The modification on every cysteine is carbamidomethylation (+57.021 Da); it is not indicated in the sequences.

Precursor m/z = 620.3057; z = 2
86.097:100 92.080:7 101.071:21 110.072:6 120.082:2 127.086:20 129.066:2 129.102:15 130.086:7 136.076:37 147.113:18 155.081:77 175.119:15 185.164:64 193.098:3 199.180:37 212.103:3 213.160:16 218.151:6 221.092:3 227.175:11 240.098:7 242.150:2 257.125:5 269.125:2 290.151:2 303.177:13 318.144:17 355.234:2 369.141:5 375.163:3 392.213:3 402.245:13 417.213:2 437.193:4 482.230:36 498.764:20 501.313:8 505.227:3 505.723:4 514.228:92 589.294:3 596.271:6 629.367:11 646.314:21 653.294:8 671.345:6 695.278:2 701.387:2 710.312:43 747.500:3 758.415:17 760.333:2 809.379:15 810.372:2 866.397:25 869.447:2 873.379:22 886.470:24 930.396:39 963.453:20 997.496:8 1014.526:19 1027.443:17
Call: VIPGYGGGM(+15.99)SSAK
Chance of being right: 0.99
PTMs: oxidation on M9; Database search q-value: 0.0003; Neutral mass: 1238.597 Da; Residues whose order the peaks leave open: V1-I2, G8-M9
Marked peaks:
- Imm-L/I, 86.097
- y(11)^2+, 514.228
- internal-PG, 155.081
- a(2), 185.164
- y(8), 710.312
- y(10), 930.396
- Imm-Y, 136.076
- y(11)-CH4SO^2+, 482.230
- y(10)-CH4SO, 866.397
- y(9), 873.379
- y(8)-CH4SO, 646.314
- internal-PG-CO, 127.086
- y(11)-CH4SO, 963.453
- y(1), 147.113
- y(7)-H2O^2+, 318.144
- y(11), 1027.443
- b(2), 213.160
- y(9)-CH4SO, 809.379
- y(1)-H2O, 129.102
- y(7), 653.294
- y(1)-NH3, 130.086
- y(2), 218.151
- y(6), 596.271
- y(9)^2+, 437.193
- y(7)-CH4SO, 589.294
- y(4), 392.213
- y(11)-H2O^2+, 505.227
- internal-PGYG, 375.163
- internal-GY-CO, 193.098
- internal-GY, 221.092

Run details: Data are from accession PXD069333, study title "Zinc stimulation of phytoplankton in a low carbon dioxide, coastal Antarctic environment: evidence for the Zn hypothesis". Experimental condition: organism: marine phytoplankton community (marine metagenome); material: seawater particulate biomass on GFF filter; setting: coastal Antarctic surface ocean, shipboard incubation. Enzyme: trypsin. The mass spectrometer was Orbitrap Fusion.